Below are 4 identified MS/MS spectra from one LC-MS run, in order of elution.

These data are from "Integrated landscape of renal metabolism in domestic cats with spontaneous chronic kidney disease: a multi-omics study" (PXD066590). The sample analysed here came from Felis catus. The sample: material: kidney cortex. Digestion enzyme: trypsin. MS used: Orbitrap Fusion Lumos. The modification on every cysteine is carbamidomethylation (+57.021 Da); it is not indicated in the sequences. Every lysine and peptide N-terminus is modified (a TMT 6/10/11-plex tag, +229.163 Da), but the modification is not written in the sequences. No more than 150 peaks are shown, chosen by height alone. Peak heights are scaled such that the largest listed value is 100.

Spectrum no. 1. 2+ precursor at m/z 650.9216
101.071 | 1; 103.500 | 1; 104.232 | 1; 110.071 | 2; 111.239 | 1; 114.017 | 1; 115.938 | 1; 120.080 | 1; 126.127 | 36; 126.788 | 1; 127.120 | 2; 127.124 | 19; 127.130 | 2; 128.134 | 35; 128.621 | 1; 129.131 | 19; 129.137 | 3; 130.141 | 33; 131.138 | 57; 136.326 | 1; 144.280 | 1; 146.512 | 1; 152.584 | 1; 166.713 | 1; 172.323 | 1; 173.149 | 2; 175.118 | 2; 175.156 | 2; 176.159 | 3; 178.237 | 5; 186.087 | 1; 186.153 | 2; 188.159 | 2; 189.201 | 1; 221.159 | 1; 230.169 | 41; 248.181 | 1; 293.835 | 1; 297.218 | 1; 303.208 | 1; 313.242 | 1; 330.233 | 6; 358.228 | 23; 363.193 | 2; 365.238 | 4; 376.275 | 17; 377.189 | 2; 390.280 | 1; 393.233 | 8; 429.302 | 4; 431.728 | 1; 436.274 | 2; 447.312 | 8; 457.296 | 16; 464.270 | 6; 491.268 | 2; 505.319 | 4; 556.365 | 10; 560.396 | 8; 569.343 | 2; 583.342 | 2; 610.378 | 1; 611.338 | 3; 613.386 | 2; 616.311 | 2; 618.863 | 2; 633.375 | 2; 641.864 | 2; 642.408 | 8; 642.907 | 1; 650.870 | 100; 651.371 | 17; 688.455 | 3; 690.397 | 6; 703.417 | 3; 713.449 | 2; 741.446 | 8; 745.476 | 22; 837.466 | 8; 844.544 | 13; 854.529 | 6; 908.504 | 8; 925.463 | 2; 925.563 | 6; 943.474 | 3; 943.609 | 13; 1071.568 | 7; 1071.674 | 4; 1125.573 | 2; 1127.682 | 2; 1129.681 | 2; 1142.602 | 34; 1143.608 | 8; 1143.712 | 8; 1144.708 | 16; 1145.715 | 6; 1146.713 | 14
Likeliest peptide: QVVGQLAK (99%)
PTMs: only the fixed ones
Elemental formula: C53[13C]8H107N13[15N]2O15
Theoretical neutral mass: 1299.8280 Da
Explained intensity: 55%
Protein: Succinate--CoA ligase [ADP-forming] subunit beta, mitochondrial (SUCLG2, A0ABI7W6B3)
Taxon: Felis catus
Assignments: 101.071 -> immonium Q | 126.127 -> reporter | 127.120 -> reporter | 127.124 -> reporter | 127.130 -> reporter | 128.134 -> reporter | 129.131 -> reporter | 129.137 -> reporter | 130.141 -> reporter | 131.138 -> reporter | 186.087 -> int GQ | 230.169 -> tag ion | 330.233 -> a1 | 358.228 -> b1 | 376.275 -> y1 | 429.302 -> a2 | 447.312 -> y2 | 457.296 -> b2 | 556.365 -> b3 | 560.396 -> y3 | 613.386 -> b4 | 642.408 -> parent-NH3^2+ | 642.907 -> parent-NH3^2+ 13C | 688.455 -> y4 | 713.449 -> a5 | 741.446 -> b5 | 745.476 -> y5 | 844.544 -> y6 | 854.529 -> b6 | 925.563 -> b7 | 943.609 -> y7

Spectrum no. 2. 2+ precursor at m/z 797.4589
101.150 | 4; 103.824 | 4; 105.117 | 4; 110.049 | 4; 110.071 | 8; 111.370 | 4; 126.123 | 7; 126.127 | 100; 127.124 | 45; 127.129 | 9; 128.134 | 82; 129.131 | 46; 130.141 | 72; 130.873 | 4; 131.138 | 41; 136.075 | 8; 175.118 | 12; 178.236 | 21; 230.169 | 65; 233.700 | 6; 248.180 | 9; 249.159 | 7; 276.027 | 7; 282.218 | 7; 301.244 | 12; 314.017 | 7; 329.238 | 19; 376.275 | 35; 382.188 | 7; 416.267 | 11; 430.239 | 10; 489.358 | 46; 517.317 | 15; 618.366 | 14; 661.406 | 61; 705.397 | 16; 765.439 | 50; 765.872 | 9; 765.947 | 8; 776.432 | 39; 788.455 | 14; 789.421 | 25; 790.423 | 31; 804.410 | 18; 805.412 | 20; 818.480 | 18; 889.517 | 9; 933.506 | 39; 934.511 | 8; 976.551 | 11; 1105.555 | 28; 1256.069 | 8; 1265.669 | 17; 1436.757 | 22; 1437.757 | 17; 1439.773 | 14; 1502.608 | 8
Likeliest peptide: VSTTSIN(+0.98)GDLK (99%)
PTMs: deamidation on N7
Elemental formula: C63[13C]8H122N14[15N]2O24
Theoretical neutral mass: 1592.9027 Da
Explained intensity: 71%
Protein: Transporter (SLC6A19, A0ABI7VQ51)
Taxon: Felis catus
Assignments: 126.123 -> reporter | 126.127 -> reporter | 127.124 -> reporter | 127.129 -> reporter | 128.134 -> reporter | 129.131 -> reporter | 130.141 -> reporter | 131.138 -> reporter | 230.169 -> tag ion | 301.244 -> a1 | 329.238 -> b1 | 376.275 -> y1 | 416.267 -> b2 | 489.358 -> y2 | 517.317 -> b3 | 618.366 -> b4 | 661.406 -> y4 | 705.397 -> b5 | 776.432 -> y5 | 788.455 -> parent-H2O^2+ | 818.480 -> b6 | 889.517 -> y6 | 933.506 -> b7 | 934.511 -> b7 13C | 976.551 -> y7 | 1105.555 -> b9 | 1265.669 -> y10

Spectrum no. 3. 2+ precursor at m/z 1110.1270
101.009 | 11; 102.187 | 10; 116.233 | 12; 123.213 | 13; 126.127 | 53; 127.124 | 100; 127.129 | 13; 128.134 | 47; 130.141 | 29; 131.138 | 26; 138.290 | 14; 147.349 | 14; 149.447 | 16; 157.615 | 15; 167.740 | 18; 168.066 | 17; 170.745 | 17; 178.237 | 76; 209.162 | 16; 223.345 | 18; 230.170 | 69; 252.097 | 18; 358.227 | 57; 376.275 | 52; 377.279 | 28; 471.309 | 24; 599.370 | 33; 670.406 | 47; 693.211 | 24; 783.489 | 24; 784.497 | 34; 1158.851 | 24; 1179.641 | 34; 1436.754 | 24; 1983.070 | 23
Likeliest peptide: QLQALQQSGSSVLSADK as its M+1 isotope (90%)
PTMs: only the fixed ones
Elemental formula: C89[13C]8H166N24[15N]2O32
Theoretical neutral mass: 2217.2371 Da
Explained intensity: 64%
Assignments: 126.127 -> reporter | 127.124 -> reporter | 127.129 -> reporter | 128.134 -> reporter | 130.141 -> reporter | 131.138 -> reporter | 230.170 -> tag ion | 358.227 -> b1 | 376.275 -> y1 | 377.279 -> y1 13C | 471.309 -> b2 | 599.370 -> b3 | 670.406 -> b4 | 783.489 -> b5 | 784.497 -> b5 13C | 1179.641 -> y10

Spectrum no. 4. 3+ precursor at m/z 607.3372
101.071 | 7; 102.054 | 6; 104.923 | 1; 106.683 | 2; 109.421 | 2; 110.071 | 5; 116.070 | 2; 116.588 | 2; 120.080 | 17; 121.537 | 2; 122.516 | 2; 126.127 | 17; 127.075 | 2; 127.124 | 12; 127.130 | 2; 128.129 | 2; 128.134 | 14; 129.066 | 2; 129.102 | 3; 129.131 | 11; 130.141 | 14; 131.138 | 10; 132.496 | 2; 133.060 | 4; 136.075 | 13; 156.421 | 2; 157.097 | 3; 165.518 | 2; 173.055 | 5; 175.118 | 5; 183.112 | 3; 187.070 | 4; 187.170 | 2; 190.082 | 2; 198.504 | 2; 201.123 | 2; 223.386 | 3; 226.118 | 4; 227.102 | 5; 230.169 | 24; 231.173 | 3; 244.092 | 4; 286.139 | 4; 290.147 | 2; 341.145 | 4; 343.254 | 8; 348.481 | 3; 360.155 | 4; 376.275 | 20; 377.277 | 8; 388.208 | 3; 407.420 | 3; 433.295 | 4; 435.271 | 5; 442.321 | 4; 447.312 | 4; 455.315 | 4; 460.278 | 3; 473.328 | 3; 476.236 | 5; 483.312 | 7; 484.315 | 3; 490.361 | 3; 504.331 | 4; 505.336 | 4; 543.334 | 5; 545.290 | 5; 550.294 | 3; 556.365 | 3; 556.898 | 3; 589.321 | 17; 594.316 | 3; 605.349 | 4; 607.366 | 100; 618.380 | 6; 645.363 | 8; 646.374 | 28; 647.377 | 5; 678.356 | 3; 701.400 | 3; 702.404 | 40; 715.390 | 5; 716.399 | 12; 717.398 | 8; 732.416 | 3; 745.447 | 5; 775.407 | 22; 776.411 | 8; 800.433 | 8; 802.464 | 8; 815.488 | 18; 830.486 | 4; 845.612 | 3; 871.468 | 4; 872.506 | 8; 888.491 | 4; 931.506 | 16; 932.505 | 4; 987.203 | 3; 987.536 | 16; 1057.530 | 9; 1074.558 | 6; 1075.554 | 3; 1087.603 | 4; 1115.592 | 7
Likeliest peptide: GPVYVGELPQDFLR as its M+1 isotope (99%)
PTMs: only the fixed ones
Elemental formula: C82[13C]4H132N19[15N]O23
Theoretical neutral mass: 1817.9879 Da
Explained intensity: 42%
Protein: Toll interacting protein (TOLLIP, A0ABI7W756)
Taxon: Felis catus
Assignments: 101.071 -> immonium Q | 102.054 -> immonium E | 120.080 -> immonium F | 126.127 -> reporter | 127.124 -> reporter | 127.130 -> reporter | 128.129 -> reporter | 128.134 -> reporter | 129.131 -> reporter | 130.141 -> reporter | 131.138 -> reporter | 136.075 -> immonium Y | 175.118 -> y1 | 230.169 -> tag ion | 231.173 -> tag ion 13C | 286.139 -> int VGE | 341.145 -> int PQD | 388.208 -> y6^2+ | 435.271 -> y3 | 455.315 -> a3 | 483.312 -> b3 | 484.315 -> b3 13C | 550.294 -> y4 | 618.380 -> a4 | 646.374 -> b4 | 647.377 -> b4 13C | 678.356 -> y5 | 745.447 -> b5 | 775.407 -> y6 | 776.411 -> y6 13C | 802.464 -> b6 | 871.468 -> y7-NH3 | 888.491 -> y7 | 931.506 -> b7 | 932.505 -> b7 13C | 1057.530 -> y9-NH3 | 1074.558 -> y9 | 1075.554 -> y9 13C